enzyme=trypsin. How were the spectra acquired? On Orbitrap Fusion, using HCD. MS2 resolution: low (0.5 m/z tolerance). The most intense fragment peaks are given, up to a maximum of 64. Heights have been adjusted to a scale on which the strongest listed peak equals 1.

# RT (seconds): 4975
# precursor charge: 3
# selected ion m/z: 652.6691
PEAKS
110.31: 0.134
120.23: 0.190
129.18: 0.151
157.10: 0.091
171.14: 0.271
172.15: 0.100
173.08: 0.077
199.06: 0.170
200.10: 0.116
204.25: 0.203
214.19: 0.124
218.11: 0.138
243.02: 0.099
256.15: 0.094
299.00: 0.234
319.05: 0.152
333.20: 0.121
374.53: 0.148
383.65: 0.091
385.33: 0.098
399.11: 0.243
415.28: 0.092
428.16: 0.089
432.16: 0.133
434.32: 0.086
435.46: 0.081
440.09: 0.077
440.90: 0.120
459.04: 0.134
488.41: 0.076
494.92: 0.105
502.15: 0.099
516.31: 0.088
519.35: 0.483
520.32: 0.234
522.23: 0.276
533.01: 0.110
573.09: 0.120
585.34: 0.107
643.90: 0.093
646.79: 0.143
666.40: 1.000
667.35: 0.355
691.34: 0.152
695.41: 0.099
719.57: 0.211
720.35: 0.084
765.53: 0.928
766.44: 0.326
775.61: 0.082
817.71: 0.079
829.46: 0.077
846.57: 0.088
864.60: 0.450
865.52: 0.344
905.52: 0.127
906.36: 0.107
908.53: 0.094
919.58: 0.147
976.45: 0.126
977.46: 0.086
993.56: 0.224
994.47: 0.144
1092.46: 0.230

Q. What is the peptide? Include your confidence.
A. LANYTQMGGGVVVFSLDGK
Assignment confidence: 99%

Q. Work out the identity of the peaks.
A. 666.40 is y6+, 765.53 is y7+, 519.35 is y5+, 864.60 is y8+, 667.35 is y6+ isotope, 766.44 is y7+ isotope, 1092.46 is b11+, 993.56 is b10+, 719.57 is b14++, 204.25 is y2+, 120.23 is imm. F, 319.05 is y3+, 691.34 is b6+, 129.18 is y1-H2O+, 994.47 is b10+ isotope, 646.79 is prec-H2O+++, 432.16 is y4+, 905.52 is b18++, 415.28 is y4-NH3+, 157.10 is a2+, 846.57 is y8-H2O+, 434.32 is a4+, 440.09 is b8++, 829.46 is y16++, 488.41 is b10-H2O++